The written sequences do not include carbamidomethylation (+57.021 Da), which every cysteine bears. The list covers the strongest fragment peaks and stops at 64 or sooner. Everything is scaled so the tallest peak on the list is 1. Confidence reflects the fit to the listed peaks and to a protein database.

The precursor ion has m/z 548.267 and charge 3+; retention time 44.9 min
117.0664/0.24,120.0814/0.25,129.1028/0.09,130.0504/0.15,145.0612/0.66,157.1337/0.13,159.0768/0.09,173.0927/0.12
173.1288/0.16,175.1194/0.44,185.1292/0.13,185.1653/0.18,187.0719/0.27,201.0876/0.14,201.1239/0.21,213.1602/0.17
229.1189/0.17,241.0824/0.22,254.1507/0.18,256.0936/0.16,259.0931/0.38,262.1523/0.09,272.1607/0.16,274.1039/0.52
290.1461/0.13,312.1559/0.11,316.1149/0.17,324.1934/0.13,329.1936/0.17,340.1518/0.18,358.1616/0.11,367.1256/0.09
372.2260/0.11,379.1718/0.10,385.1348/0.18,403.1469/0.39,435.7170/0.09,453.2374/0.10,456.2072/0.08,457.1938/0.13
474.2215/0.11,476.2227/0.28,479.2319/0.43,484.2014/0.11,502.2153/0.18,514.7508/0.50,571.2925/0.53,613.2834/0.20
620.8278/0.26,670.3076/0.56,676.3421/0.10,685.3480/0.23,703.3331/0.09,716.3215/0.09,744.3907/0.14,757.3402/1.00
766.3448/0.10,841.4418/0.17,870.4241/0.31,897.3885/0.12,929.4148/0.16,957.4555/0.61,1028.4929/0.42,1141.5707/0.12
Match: SGEEVLASLSGHWDR
Confidence: near certain
Also possible: none
PTMs: none; Formula: C70H107N21O25; Monoisotopic mass: 1641.7747 Da; Bonds covered: 13 of 14; Protein match: Oxysterol-binding protein-related protein 5 (OSBPL5, Q9H0X9); Location: 591-605; Protein's organism: Homo sapiens; Precursor neutral mass: 1641.779 Da; Residues whose order the peaks leave open: S1-G2
Fragment annotation: 175.1194 (y1), 290.1461 (y2), 476.2227 (y3), 613.2834 (y4), 670.3076 (y5), 757.3402 (y6), 379.1718 (y6^2+), 870.4241 (y7), 435.7170 (y7^2+), 957.4555 (y8), 479.2319 (y8^2+), 1028.4929 (y9), 514.7508 (y9^2+), 1141.5707 (y10), 571.2925 (y10^2+), 620.8278 (y11^2+), 685.3480 (y12^2+), 145.0612 (b2), 274.1039 (b3), 403.1469 (b4), 502.2153 (b5), 676.3421 (y12-H2O^2+), 256.0936 (b3-H2O), 385.1348 (b4-H2O), 484.2014 (b5-H2O), 117.0664 (a2), 474.2215 (a5), 157.1337 (int(LA-CO)), 159.0768 (int(AS)), 173.1288 (int(SL-CO)), 185.1292 (int(LA)), 185.1653 (int(VL-CO)), 187.0719 (int(GE)), 201.1239 (int(SL)), 213.1602 (int(VL)), 229.1189 (int(EV)), 241.0824 (int(EE-H2O)), 254.1507 (int(LAS-H2O)), 259.0931 (int(EE)), 272.1607 (int(LAS)), 316.1149 (int(GEE)), 340.1518 (int(EEV-H2O)), 358.1616 (int(EEV))

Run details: The sample analysed here came from Homo sapiens. Which fragmentation method? HCD.